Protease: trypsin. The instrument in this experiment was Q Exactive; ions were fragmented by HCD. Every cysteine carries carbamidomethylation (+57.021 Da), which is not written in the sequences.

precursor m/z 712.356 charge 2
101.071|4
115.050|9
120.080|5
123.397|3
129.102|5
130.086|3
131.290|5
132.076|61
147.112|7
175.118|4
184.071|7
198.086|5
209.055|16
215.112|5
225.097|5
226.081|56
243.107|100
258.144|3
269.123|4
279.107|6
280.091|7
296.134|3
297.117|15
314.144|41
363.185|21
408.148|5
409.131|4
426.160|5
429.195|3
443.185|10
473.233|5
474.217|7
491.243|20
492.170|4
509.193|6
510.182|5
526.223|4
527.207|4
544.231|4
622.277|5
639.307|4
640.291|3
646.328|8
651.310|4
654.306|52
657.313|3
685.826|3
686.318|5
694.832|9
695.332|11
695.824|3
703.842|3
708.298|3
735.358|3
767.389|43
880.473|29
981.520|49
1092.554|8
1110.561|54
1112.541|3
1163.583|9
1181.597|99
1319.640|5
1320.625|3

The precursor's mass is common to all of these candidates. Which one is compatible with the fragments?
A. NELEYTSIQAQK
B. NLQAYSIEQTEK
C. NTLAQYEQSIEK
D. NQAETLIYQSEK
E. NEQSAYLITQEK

Candidate D: NQAETLIYQSEK.

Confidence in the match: confident
Labelled peaks: 147.112 is y1 | 363.185 is y3 | 491.243 is y4 | 654.306 is y5 | 767.389 is y6 | 880.473 is y7 | 981.520 is y8 | 1110.561 is y9 | 1181.597 is y10 | 243.107 is b2 | 314.144 is b3 | 443.185 is b4 | 544.231 is b5 | 657.313 is b6 | 129.102 is y1-H2O | 130.086 is y1-NH3 | 258.144 is y2-H2O | 473.233 is y4-H2O | 474.217 is y4-NH3 | 1092.554 is y9-H2O | 1163.583 is y10-H2O | 646.328 is y11-H2O++ | 225.097 is b2-H2O | 226.081 is b2-NH3 | 296.134 is b3-H2O | 297.117 is b3-NH3 | 426.160 is b4-NH3 | 526.223 is b5-H2O | 527.207 is b5-NH3 | 639.307 is b6-H2O | 640.291 is b6-NH3 | 215.112 is a2 | 703.842 is precursor-NH3++ | 101.071 is imm Q